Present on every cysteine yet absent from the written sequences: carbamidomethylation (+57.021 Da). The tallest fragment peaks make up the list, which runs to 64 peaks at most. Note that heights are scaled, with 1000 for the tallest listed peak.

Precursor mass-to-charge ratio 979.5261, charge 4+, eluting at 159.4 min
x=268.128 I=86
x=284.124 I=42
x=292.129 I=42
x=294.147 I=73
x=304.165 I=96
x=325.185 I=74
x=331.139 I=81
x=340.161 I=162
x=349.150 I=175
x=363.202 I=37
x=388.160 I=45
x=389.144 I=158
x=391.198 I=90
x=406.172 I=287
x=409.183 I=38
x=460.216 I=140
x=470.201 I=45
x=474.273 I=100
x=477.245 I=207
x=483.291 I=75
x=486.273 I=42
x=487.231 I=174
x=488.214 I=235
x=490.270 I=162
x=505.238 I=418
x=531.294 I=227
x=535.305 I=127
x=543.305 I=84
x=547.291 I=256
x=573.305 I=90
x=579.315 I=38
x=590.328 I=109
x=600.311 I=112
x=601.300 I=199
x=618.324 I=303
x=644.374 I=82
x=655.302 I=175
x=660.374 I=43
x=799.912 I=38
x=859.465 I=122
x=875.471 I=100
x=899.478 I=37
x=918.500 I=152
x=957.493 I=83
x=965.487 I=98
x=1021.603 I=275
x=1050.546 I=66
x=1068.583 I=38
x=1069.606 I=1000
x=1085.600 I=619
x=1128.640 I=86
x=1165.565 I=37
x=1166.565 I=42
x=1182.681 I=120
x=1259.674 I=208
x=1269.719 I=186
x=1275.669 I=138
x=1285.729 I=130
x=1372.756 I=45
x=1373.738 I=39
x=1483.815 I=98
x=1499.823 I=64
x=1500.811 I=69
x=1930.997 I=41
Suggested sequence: NSFGVIPSTPLAIHTPLM(ox)PNQSIDVSLPLNTLGPVMK
Conf.: 0.85
PTMs: oxidation on M18
Calculated monoisotopic mass: 3914.0686 Da
Precursor error: +1.7 ppm
Intensity explained: 59%
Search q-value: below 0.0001
Taxon: Mus musculus
Measured neutral mass: 3914.075 Da
Order not shown by the fragments: N1-F3, P7-I23, D24-V25, P28-L29, N30-T31, P34-K37
Annotated peaks: 292.129 (internal SFG); 304.165 (internal FGV); 325.185 (internal PLN); 331.139 (b3-H2O+); 340.161 (internal PNQ); 349.150 (b3+); 388.160 (b4-H2O+); 389.144 (b4-NH3+); 391.198 (internal SFGV); 406.172 (b4+); 474.273 (y4+); 477.245 (a5+); 487.231 (b5-H2O+); 488.214 (b5-NH3+); 505.238 (b5+); 531.294 (y5+); 535.305 (y10++); 590.328 (a6+); 600.311 (b6-H2O+); 601.300 (b6-NH3+); 618.324 (b6+); 644.374 (y6+); 655.302 (internal PNQSID); 859.465 (y8+); 1069.606 (y10+); 1182.681 (y11+); 1269.719 (y12+); 1483.815 (y14+)

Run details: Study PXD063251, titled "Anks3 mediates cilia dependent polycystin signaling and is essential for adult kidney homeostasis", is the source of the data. The sample analysed here came from Mus musculus. Experimental condition: strain: Pkd1 flox/flox; Pax8rtTA; TetOCre; material: primary kidney cell culture; extract: anti-Anks3 immunoprecipitate, 75 kDa gel band. Digestion protease: trypsin. Instrument | Q Exactive Plus.